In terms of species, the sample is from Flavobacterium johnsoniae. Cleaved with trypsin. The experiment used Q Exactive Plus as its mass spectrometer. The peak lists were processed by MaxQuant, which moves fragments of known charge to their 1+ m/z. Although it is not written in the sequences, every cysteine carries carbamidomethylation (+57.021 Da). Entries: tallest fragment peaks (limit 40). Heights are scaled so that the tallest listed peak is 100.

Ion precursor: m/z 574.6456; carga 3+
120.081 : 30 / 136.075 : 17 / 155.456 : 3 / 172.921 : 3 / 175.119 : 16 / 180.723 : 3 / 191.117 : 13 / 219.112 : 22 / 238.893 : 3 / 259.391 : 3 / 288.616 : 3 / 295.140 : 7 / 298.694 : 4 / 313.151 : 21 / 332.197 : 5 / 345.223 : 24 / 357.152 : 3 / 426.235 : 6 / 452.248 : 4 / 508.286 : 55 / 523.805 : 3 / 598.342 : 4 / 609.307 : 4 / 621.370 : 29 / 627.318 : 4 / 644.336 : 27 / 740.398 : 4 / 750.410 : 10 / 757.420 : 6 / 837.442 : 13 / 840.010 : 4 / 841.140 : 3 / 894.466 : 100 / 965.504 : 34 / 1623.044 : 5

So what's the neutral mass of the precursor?
Evaluating 3 × (m/z − 1.00728) gives 1720.915 Da.

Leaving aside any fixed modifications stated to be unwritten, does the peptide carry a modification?
No, none.

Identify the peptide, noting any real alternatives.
{"FALPTNLAGSEIYGIR": "firm"}

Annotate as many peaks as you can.
- 175.12: y(1)
- 345.22: y(3)
- 508.29: y(4)
- 621.37: y(5)
- 750.41: y(6)
- 837.44: y(7)
- 894.47: y(8)
- 965.50: y(9)
- 219.11: b(2)
- 332.20: b(3)
- 644.34: b(6)
- 757.42: b(7)
- 627.32: b(6)-NH3
- 740.40: b(7)-NH3
- 191.12: a(2)
- 295.14: int PTN-H2O
- 313.15: int PTN
- 426.24: int LPTN
- 120.08: Imm-F
- 136.08: Imm-Y

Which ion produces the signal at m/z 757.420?
The ion observed at m/z 757.420 is b(7). It represents the first 7 residues (FALPTNL), charge 1+.

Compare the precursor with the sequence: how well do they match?
+0.1 ppm, based on a calculated m/z of 574.6455.

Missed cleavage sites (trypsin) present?
None were missed.